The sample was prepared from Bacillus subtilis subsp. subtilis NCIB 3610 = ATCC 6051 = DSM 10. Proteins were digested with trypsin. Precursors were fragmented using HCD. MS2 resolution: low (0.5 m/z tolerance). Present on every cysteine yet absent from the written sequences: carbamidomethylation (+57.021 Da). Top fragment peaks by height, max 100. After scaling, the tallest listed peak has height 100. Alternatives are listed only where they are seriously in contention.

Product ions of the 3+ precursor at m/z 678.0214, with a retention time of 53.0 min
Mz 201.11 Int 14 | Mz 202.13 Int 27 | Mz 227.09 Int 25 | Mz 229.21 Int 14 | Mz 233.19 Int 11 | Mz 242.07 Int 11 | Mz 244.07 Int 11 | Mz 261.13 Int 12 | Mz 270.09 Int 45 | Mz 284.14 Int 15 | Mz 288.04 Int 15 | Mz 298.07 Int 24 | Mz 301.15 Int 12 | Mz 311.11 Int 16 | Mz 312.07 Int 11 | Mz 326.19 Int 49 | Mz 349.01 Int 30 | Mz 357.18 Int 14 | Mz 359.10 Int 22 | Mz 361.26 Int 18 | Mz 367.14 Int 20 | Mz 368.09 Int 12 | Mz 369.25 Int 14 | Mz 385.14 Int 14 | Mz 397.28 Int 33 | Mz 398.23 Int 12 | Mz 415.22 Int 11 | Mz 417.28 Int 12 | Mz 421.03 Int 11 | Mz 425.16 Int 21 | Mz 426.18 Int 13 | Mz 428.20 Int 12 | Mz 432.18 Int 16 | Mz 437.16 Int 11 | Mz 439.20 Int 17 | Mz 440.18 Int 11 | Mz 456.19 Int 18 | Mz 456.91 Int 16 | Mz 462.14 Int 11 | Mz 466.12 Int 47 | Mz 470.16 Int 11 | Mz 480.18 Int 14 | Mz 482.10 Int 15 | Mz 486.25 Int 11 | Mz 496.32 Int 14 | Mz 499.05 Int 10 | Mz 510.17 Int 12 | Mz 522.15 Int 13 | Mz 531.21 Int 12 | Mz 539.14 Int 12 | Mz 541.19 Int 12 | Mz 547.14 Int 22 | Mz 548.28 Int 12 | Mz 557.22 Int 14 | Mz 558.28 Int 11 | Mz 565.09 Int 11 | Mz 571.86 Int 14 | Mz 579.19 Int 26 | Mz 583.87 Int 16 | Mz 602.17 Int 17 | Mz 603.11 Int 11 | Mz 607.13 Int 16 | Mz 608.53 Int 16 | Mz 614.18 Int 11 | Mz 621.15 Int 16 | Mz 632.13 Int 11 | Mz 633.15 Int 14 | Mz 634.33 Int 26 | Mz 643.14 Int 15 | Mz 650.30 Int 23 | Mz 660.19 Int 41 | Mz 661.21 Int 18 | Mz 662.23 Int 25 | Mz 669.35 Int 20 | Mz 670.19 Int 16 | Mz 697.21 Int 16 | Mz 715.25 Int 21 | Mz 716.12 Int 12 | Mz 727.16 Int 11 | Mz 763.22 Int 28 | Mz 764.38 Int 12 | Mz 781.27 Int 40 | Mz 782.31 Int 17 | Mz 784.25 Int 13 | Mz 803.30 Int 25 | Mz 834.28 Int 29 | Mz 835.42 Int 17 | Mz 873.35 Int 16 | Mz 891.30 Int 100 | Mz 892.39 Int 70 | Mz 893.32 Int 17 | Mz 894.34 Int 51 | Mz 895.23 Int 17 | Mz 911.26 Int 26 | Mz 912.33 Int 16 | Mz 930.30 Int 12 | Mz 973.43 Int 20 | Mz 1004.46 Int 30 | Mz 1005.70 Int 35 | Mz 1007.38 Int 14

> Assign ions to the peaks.
242.07 y2-H2O, 288.04 b3, 359.10 b4, 432.18 y4, 547.14 y5, 602.17 b7, 662.23 y6, 697.21 b8-H2O, 715.25 b8, 716.12 b8 13C, 763.22 y7, 764.38 y7 13C, 834.28 y8, 835.42 y8 13C, 873.35 y9-H2O or y18++, 891.30 y9, 892.39 y9 13C, 1004.46 y10

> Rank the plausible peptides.
  ASEAGADIITVLGATDDATIK (prob. 99%)

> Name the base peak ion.
Identity of m/z 891.30: y9 - the last 9 residues (GATDDATIK), charge 1+.

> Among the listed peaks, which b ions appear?
b3, b4, b7 and b8.